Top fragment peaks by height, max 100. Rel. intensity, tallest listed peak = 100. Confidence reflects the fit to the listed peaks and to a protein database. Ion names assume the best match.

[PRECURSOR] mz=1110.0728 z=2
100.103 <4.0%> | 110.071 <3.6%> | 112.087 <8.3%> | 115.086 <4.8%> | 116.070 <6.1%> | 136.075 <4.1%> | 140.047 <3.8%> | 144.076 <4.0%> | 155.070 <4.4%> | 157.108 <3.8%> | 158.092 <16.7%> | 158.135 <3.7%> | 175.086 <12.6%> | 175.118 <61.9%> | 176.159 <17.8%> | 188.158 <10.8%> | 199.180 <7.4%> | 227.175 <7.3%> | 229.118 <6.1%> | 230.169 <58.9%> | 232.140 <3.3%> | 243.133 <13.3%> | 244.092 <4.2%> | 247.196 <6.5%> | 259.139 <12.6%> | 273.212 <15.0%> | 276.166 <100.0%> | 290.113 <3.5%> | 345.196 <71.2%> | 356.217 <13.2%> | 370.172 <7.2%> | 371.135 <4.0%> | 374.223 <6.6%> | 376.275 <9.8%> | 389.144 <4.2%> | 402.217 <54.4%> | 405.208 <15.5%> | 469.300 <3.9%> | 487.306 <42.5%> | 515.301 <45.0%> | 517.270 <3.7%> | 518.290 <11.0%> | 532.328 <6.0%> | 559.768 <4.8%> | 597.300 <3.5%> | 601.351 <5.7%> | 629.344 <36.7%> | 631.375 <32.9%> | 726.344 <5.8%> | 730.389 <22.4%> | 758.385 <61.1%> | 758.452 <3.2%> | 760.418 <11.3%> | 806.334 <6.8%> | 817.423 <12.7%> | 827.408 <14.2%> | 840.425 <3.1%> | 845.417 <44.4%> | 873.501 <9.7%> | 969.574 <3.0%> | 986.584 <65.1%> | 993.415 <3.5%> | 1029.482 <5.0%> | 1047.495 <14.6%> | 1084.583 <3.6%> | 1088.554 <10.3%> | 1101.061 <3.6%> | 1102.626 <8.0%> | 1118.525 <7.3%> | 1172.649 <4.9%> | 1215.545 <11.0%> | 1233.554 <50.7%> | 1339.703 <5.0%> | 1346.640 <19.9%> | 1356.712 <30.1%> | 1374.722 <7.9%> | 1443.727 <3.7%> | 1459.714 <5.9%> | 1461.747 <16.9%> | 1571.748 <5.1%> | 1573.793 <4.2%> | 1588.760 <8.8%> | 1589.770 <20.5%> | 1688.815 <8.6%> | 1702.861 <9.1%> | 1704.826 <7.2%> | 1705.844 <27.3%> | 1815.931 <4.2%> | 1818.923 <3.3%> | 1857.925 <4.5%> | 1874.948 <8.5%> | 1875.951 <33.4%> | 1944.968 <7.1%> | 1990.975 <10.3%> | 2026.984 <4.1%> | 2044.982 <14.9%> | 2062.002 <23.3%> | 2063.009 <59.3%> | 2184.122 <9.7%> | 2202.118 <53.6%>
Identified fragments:
ion	m/z
y1	175.118
y2	276.166
y3	405.208
y4	518.290
y5	631.375
y6	760.418
y7	873.501
y8	986.584
y10	1172.649
y11	1374.722
y12	1461.747
y14	1704.826
y16	1874.948
b1	345.196
b2	402.217
b3	515.301
b4	629.344
b5	758.385
b6	845.417
b7	1047.495
b8	1118.525
b9	1233.554
b10	1346.640
b11	1459.714
b12	1588.760
y1-H2O	157.108
y1-NH3	158.092
y2-NH3	259.139
y9-NH3	1084.583
y11-H2O	1356.712
y16-NH3	1857.925
b6-H2O	827.408
b7-H2O	1029.482
b9-H2O	1215.545
b12-NH3	1571.748
a2	374.223
a3	487.306
a4	601.351
a5	730.389
a6	817.423
parent-H2O++	1101.061
LL-CO internal	199.180
LL internal	227.175
DL internal	229.118
LE internal	243.133
NE internal	244.092
SW(ox) internal	290.113
LLE internal	356.217
W(ox)AD internal	389.144
LLEL internal	469.300
immonium R-NH3	112.087
tag ion	230.169
Potential peptides:
  (tmt)-DGINESW(ox)ADLLELIETR - 90%
Mods: a TMT 6/10/11-plex tag on the N-terminus and oxidation on W7
Calculated mass: 2218.1320 Da
Mass error: -0.4 ppm
Share of listed intensity explained: 69%
Backbone bonds with an ion: 16 of 16
Measured neutral mass: 2218.131 Da

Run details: organism=Nematostella vectensis. Sample conditions: material: decellularized mesoglea (extracellular matrix). Enzymatic digestion was performed using trypsin. Measurements were performed with Q Exactive as the instrument.